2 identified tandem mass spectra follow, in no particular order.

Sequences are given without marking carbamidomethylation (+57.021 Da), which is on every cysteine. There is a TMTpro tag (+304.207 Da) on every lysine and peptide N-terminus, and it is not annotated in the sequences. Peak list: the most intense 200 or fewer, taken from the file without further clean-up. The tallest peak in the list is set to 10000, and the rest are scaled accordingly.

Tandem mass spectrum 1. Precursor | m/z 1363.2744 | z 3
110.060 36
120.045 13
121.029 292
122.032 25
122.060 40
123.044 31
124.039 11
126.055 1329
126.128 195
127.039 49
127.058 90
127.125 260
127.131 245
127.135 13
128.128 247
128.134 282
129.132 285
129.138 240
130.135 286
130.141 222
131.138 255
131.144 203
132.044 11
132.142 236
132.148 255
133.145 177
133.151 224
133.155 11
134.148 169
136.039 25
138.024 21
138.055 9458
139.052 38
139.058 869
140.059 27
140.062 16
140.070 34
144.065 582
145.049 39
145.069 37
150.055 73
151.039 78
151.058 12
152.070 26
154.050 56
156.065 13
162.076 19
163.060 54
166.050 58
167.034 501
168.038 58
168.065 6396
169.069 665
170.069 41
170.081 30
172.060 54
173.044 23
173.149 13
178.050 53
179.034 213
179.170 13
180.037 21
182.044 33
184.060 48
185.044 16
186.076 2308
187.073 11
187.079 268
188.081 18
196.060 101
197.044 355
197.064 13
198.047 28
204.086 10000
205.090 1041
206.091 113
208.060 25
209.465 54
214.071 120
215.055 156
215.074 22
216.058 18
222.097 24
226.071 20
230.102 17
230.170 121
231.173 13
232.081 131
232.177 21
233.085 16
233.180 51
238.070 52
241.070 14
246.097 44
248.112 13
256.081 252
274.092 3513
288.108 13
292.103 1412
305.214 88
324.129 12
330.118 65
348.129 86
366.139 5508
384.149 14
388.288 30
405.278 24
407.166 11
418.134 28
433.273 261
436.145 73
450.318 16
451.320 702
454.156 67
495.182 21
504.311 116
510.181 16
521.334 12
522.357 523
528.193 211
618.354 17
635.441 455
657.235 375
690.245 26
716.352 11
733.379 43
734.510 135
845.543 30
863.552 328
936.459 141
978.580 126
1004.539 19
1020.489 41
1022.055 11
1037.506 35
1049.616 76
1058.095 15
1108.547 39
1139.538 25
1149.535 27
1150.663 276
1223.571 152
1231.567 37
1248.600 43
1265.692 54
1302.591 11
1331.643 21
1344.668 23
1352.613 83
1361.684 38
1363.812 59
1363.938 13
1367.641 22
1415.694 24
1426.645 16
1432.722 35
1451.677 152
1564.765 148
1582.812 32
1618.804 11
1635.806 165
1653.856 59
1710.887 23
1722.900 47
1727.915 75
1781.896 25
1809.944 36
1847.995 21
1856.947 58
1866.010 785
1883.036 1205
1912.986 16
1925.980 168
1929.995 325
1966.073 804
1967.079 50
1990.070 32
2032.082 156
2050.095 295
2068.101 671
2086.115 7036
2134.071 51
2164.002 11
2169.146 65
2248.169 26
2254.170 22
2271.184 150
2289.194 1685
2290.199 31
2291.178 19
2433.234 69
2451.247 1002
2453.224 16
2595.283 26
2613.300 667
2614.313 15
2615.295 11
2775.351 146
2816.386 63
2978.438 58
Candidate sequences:
1. QAN[+2204.7724]DTADEVLAK, 90%
Error: -0.1 ppm
Bond coverage: 9 of 11
Peak annotations: 126.13 reporter, 127.13 reporter, 127.13 reporter, 127.14 reporter, 128.13 reporter, 128.13 reporter, 129.13 reporter, 129.14 reporter, 130.14 reporter, 130.14 reporter, 131.14 reporter, 131.14 reporter, 132.14 reporter, 132.15 reporter, 133.15 reporter, 133.15 reporter, 133.16 reporter, 134.15 reporter, 138.06 oxonium HexNAc fragment, 139.06 oxonium HexNAc fragment isotope, 140.06 oxonium HexNAc fragment 2nd isotope, 144.07 oxonium HexNAc fragment, 145.07 oxonium HexNAc fragment isotope, 168.07 oxonium HexNAc-2H2O, 169.07 oxonium HexNAc-2H2O isotope, 186.08 oxonium HexNAc-H2O, 187.07 internal AD, 187.08 oxonium HexNAc-H2O isotope, 188.08 oxonium HexNAc-H2O 2nd isotope, 204.09 oxonium HexNAc, 205.09 oxonium HexNAc isotope, 206.09 oxonium HexNAc 2nd isotope, 274.09 oxonium NeuAc-H2O, 292.10 oxonium NeuAc, 305.21 intact tag, 366.14 oxonium HexHexNAc, 433.27 b1, 451.32 y1, 504.31 b2, 522.36 y2, 528.19 oxonium Hex2HexNAc, 635.44 y3, 657.24 oxonium HexHexNAcNeuAc, 734.51 y4, 863.55 y5, 978.58 y6, 1150.66 y8, 1883.04 Y0, 2086.12 Y1, 2289.19 Y2, 2290.20 Y2 isotope, 2451.25 Y3, 2613.30 Y4, 2614.31 Y4 isotope, 2615.30 Y4 2nd isotope, 2775.35 Y5

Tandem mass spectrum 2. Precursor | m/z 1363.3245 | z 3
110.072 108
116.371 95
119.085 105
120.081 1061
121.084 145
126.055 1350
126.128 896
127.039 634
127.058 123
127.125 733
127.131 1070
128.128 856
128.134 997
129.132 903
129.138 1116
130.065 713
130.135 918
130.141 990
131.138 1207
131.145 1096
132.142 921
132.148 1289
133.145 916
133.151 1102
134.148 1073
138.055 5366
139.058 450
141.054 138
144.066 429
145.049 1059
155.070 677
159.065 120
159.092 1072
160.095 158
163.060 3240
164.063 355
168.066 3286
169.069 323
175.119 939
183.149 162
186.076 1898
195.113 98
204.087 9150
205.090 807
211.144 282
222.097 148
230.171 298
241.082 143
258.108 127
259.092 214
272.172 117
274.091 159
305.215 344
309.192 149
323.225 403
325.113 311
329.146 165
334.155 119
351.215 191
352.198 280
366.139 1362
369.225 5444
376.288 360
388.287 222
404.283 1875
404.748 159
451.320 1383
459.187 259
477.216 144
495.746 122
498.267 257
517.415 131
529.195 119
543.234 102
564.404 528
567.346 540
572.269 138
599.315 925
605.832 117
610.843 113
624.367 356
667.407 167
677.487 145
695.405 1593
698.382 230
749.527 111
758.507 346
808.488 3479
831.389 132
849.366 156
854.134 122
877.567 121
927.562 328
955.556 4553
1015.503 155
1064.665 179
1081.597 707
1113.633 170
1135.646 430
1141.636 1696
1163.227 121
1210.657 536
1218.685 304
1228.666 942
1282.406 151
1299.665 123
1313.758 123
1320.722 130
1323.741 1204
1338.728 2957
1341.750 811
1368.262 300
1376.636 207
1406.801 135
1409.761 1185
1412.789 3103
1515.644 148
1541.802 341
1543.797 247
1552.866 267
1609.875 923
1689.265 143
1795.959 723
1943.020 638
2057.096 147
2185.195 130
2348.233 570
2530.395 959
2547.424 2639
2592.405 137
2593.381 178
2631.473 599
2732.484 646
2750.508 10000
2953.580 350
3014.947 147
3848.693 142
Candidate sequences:
1. VYGALFWSLAPLIN[+1540.5285]VTEPPR, 90%
Error: +0.2 ppm
Bond coverage: 15 of 19
Peak annotations: 120.08 immonium F, 121.08 immonium F isotope, 126.13 reporter, 127.13 reporter, 127.13 reporter, 128.13 reporter, 128.13 reporter, 129.13 reporter, 129.14 reporter, 130.14 reporter, 130.14 reporter, 131.14 reporter, 131.15 reporter, 132.14 reporter, 132.15 reporter, 133.15 reporter, 133.15 reporter, 134.15 reporter, 138.06 oxonium HexNAc fragment, 139.06 oxonium HexNAc fragment isotope, 144.07 oxonium HexNAc fragment, 159.09 immonium W, 160.10 immonium W isotope, 168.07 oxonium HexNAc-2H2O, 169.07 oxonium HexNAc-2H2O isotope, 175.12 y1, 183.15 internal PL-CO, 186.08 oxonium HexNAc-H2O, 195.11 internal PP, 204.09 oxonium HexNAc, 205.09 oxonium HexNAc isotope, 211.14 internal PL, 305.22 intact tag, 334.16 internal FW, 351.22 y3-H2O, 352.20 y3-NH3, 366.14 oxonium HexHexNAc, 369.23 y3, 376.29 a1, 404.28 b1, 498.27 y4, 567.35 b2, 599.32 y5, 624.37 b3, 667.41 a4, 695.41 b4, 698.38 y6, 808.49 b5, 927.56 a6, 955.56 b6, 1135.65 y10, 1141.64 b7, 1210.66 b8-H2O, 1228.67 b8, 1313.76 a9, 1323.74 b9-H2O, 1341.75 b9, 1406.80 y13, 1412.79 b10, 2547.42 Y0, 2750.51 Y1, 2953.58 Y2

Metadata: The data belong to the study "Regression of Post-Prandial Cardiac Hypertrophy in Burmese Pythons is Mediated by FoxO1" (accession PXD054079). The material is from Python bivittatus. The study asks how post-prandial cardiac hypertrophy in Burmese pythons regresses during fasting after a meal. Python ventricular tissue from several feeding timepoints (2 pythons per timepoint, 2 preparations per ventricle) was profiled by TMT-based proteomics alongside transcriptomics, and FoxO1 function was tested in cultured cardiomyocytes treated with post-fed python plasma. Sample details: material: heart ventricle tissue; mixed: pooled feeding timepoints (TMT multiplex). Enzyme: trypsin. The instrument used was Q Exactive HF-X. Multiply charged fragments may be listed at their singly charged m/z, since the data were charge-deconvoluted.